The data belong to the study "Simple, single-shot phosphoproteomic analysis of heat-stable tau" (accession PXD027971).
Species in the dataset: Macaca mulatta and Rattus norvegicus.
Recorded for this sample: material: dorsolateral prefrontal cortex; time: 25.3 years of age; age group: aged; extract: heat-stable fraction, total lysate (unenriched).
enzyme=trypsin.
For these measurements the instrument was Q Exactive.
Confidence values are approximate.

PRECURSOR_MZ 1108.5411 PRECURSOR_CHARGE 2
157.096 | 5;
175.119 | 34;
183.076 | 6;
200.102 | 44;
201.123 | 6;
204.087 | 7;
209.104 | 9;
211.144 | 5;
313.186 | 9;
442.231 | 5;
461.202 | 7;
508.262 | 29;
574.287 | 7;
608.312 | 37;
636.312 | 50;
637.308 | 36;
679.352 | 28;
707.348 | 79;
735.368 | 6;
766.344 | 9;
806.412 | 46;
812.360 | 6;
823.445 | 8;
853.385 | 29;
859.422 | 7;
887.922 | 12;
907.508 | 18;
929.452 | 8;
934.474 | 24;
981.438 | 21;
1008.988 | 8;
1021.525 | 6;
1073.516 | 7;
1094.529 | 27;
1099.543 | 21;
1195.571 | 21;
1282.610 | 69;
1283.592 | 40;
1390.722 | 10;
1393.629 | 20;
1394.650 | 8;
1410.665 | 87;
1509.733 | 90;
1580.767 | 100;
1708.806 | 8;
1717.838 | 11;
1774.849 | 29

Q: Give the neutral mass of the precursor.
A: 2215.068 Da = 2 × (m/z − 1.00728).

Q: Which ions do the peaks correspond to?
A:
- y1, 175.119
- b2-NH3, 183.076
- b2, 200.102
- int. HA, 209.104
- b3, 313.186
- b4, 442.231
- y3, 508.262
- a6, 608.312
- b6, 636.312
- y4, 637.308
- a7, 679.352
- b7, 707.348
- y5, 766.344
- b8, 806.412
- y6, 853.385
- y14(2+), 859.422
- y15(2+), 887.922
- b9, 934.474
- y7, 981.438
- y17(2+), 1008.988
- b10, 1021.525
- y8, 1094.529
- p-H2O(2+), 1099.543
- y9, 1195.571
- y10, 1282.610
- y11-NH3, 1393.629
- y11, 1410.665
- y12, 1509.733
- y13, 1580.767
- b16, 1708.806
- y14, 1717.838
- y15, 1774.849

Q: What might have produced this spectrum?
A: AQLEGHAVQSTLQSEEWFR [confident]